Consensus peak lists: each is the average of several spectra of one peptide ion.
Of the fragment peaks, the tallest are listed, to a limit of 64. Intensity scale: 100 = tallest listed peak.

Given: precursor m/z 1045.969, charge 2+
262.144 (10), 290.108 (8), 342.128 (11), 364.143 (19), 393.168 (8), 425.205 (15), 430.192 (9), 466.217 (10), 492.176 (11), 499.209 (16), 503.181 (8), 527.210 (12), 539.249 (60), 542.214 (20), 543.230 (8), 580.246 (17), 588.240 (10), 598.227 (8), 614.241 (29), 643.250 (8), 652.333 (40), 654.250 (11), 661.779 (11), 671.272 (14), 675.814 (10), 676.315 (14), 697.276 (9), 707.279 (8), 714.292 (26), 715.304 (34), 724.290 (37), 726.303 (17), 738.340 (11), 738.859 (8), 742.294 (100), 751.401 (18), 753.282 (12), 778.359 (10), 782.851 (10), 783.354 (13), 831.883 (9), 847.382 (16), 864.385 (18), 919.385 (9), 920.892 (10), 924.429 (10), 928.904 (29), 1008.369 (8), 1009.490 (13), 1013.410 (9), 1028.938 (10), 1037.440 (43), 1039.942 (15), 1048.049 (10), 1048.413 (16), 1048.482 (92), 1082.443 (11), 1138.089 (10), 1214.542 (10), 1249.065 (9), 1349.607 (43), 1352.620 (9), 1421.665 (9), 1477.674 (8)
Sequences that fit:
- YAEYSGAPNEEEVLNYSR - 99%
Calculated mass: 2089.9229 Da
Cleavages seen: 12 of 17
Order taken from the database: Y1-A2, P8-E10, S17-R18
Ions assigned:
y2 262.144
b3 364.143
y3 425.205
a4 499.209
b4 527.210
y4 539.249
b5 614.241
y5 652.333
b6 671.272
a7 714.292
b7-18 724.290
b7 742.294
y6 751.401
y14^2+ 782.851
y14^2+ isotope 783.354
y15^2+ 864.385
y16^2+ 928.904
y8 1009.490
precursor-17^2+ 1037.440
b10 1082.443
y11 1349.607
y13 1477.674

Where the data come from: Taxon: Zea mays. Fragmented by CID.